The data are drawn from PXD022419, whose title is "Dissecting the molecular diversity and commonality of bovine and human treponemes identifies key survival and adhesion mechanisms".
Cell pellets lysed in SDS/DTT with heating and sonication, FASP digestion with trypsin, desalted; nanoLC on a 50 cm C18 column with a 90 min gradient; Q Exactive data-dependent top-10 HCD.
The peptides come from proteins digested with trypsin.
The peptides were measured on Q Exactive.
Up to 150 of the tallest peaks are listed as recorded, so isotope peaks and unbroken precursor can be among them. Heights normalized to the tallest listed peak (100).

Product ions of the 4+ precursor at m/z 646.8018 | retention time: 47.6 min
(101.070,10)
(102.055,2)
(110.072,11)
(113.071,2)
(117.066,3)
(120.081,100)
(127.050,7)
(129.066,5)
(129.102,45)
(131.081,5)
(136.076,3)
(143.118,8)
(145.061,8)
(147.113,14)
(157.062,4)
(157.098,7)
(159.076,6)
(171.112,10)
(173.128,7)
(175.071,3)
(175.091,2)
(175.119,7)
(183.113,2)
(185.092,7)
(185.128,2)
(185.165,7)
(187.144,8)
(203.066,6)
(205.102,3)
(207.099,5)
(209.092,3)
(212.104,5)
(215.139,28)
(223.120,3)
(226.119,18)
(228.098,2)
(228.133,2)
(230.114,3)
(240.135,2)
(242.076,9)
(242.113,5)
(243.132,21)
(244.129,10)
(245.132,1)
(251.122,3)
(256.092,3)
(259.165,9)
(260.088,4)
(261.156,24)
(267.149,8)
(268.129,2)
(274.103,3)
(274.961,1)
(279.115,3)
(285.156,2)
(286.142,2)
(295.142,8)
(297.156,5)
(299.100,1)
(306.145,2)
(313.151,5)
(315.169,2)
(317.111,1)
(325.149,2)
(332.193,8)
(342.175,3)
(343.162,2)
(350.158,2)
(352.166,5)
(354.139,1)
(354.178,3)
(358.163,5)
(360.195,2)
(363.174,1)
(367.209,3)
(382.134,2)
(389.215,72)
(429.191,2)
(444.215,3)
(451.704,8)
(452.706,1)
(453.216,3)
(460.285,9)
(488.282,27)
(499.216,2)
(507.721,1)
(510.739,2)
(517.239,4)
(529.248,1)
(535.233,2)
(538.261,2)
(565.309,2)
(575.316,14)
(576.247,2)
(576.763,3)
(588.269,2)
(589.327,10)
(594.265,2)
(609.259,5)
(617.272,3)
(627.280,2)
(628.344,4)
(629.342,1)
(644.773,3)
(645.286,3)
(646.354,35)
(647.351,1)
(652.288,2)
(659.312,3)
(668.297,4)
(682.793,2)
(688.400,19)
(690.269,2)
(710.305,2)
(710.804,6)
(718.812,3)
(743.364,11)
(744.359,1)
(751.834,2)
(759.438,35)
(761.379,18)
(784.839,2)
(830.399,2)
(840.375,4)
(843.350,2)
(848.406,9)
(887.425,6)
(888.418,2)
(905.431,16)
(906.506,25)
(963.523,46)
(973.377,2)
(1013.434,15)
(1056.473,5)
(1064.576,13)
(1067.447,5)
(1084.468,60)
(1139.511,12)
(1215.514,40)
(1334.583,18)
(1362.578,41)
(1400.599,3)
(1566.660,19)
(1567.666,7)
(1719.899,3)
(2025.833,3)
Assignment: LEDKDM[Oxidation]HQAMFFGLGSDGTVGANK (confidence 0.99)
Mods: oxidation on M6; Elemental formula: C110H170N30O38S2; Calculated monoisotopic mass: 2583.1734 Da; Intensity explained: 64%; Bond coverage: 17 of 23; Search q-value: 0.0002; Protein: Pyruvate ferredoxin/flavodoxin oxidoreductase (TPE_0803, S6A867); Residues: 412-435
Fragment matches: Q immonium (101.070), E immonium (102.055), H immonium (110.072), int GS-CO (117.066), F immonium (120.081), int GS-H2O (127.050), y1-H2O (129.102), y2 2+ (131.081), int GL-CO (143.118), int GS (145.061), y1 (147.113), int VG (157.098), int GT (159.076), int GL (171.112), int SD-CO (175.071), int SD (203.066), a2 (215.139), int GLG (228.133), int GSD-H2O (242.076), b2 (243.132), y2-NH3 (244.129), y2-NH3 isotope (245.132), int MF-CO (251.122), int DGT-H2O (256.092), int GSD (260.088), y2 (261.156), int FF-CO (267.149), int DGT (274.103), int MF (279.115), int FF (295.142), y3-NH3 (315.169), int GSDG (317.111), y3 (332.193), int VGAN (342.175), int FFG (352.166), b3 (358.163), y4 (389.215), y10-H2O 2+ (444.215), y10 2+ (453.216), y5 (488.282), y12 2+ (538.261), y6 (589.327), y7-H2O (628.344), y7-H2O isotope (629.342), y8-H2O (743.364), y8 (761.379), y9-H2O (830.399), b14 2+ (840.375), y9 (848.406), y10-H2O (887.425), y10 (905.431), b8 (1013.434), a9 (1056.473), b9-NH3 (1067.447), b9 (1084.468), b10 (1215.514), a11 (1334.583), b11 (1362.578), b13 (1566.660), b13 isotope (1567.666)
Likely co-fragmented peptide: AGTTGFALDTLAR [z=2] - b2 (129.066), y1 (175.119), b3 (230.114), y4 (460.285), y5 (575.316), y6 (688.400), y7 (759.438), y8 (906.506), y9 (963.523), y10 (1064.576)